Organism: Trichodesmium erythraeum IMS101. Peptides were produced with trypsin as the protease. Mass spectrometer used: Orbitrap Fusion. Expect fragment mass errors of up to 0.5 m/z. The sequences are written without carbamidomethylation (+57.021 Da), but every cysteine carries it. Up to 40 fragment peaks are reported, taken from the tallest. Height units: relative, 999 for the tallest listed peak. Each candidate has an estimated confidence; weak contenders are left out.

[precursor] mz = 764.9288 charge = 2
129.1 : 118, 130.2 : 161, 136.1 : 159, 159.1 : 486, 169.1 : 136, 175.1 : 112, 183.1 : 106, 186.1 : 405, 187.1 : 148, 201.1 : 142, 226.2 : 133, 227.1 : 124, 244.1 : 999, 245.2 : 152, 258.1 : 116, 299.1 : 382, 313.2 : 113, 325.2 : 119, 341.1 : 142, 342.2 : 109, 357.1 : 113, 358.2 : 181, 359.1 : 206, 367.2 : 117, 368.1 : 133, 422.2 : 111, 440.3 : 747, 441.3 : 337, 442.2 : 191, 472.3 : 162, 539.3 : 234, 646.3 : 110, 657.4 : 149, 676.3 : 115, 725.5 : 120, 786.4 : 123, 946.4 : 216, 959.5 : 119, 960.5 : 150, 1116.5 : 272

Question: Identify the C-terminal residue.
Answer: Lysine (K).

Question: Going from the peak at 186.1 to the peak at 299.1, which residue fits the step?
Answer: The separation is 113.0, consistent with leucine or isoleucine (L/I) at residue mass 113.1.

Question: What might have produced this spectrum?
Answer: ANLASLYAWVPVPK - 99%

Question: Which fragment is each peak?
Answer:
244.1  y2
440.3  y4
159.1  imm(W)
186.1  b2
299.1  b3
539.3  y5
136.1  imm(Y)
169.1  b2-NH3
226.2  y2-H2O
786.4  b8-H2O
725.5  y6
325.2  y3-H2O
959.5  y8
129.1  y1-H2O
422.2  y4-H2O

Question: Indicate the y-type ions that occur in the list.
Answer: y2, y4, y5, y6 and y8.

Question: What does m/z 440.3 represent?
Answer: m/z 440.3 represents y4, namely the last 4 residues (PVPK), charge 1+.

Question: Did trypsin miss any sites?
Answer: The peptide contains none.